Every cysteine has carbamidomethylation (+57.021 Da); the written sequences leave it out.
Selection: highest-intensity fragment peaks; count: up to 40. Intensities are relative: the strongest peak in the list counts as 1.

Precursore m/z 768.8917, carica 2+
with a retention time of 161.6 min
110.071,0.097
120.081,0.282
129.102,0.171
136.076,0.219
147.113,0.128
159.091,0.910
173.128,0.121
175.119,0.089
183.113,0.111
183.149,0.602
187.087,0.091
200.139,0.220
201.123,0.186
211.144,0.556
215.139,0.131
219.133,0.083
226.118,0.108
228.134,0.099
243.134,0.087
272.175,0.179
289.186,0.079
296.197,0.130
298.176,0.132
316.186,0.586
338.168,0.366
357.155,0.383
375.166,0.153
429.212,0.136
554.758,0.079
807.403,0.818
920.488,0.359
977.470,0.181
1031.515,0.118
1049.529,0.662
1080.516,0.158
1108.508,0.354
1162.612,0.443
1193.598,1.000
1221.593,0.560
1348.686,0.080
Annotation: -
Top hit: no reliable match
Measured neutral mass: 1535.769 Da

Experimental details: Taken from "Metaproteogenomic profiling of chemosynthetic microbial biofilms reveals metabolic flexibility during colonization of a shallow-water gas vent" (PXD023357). The sample: organism: microbial mat metagenome (Epsilon- and Gammaproteobacteria); material: filamentous microbial biofilm; setting: shallow-water marine gas vent, about 3 m depth; extract: total protein, Laemmli buffer and urea, in-gel trypsin digest; method: label-free nanoLC-MS/MS, C18, Q Exactive HF, data-dependent acquisition. The digestion used trypsin.